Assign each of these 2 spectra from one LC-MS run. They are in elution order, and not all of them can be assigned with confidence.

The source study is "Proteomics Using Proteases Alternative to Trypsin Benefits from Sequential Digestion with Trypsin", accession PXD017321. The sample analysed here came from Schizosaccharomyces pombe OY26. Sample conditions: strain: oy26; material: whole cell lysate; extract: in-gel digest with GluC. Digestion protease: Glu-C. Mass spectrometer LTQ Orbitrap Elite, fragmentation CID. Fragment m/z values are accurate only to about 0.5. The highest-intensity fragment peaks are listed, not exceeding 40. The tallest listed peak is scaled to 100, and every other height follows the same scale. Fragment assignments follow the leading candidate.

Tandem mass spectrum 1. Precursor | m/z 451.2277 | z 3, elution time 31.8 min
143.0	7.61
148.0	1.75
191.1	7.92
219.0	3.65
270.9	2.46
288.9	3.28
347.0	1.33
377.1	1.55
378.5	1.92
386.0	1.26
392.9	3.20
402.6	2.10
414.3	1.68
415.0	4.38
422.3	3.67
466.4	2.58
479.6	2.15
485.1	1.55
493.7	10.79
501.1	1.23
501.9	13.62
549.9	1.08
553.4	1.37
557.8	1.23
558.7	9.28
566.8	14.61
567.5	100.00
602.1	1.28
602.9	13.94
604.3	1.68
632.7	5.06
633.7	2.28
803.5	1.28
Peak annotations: 466.4 y8^2; 501.9 y9^2; 567.5 y10^2; 632.7 y11^2; 422.3 y11^3; 219.0 b2; 602.9 b11^2; 493.7 y9-17^2; 191.1 a2; 558.7 y10-17^2 or y10-18^2
Assignment: SMMAKAKKN(deam)NVE
Est. probability: 55%
Not ruled out: SMMAKAKKNN(deam)VE [45%]
Species: Schizosaccharomyces pombe; Observed mass: 1350.661 Da

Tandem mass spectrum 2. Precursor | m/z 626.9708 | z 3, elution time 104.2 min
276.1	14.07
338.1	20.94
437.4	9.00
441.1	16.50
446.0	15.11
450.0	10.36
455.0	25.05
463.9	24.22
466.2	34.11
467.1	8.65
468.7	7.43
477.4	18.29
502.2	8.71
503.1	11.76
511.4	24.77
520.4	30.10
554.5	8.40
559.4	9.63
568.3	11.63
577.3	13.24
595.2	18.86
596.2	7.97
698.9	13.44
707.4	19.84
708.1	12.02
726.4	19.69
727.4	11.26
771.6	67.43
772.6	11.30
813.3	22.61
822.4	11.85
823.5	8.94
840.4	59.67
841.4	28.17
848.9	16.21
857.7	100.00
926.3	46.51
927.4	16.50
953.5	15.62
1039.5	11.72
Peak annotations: 338.1 y3; 466.2 y4; 726.4 y6; 840.4 y7; 953.5 y8; 477.4 y8^2; 813.3 b8; 926.3 b9; 463.9 b9^2; 1039.5 b10; 520.4 b10^2; 577.3 b11^2; 707.4 b13^2; 771.6 b14^2; 857.7 b16^2; 822.4 y7-18; 511.4 b10-18^2; 568.3 b11-18^2; 467.1 y4 isotope; 727.4 y6 isotope; 841.4 y7 isotope; 927.4 b9 isotope
Assignment: NHDSSTNGLINLFKN(deam)GF
Est. probability: 85%
Not ruled out: none
Mass error: -0.1 ppm; Species: Schizosaccharomyces pombe; Observed mass: 1877.891 Da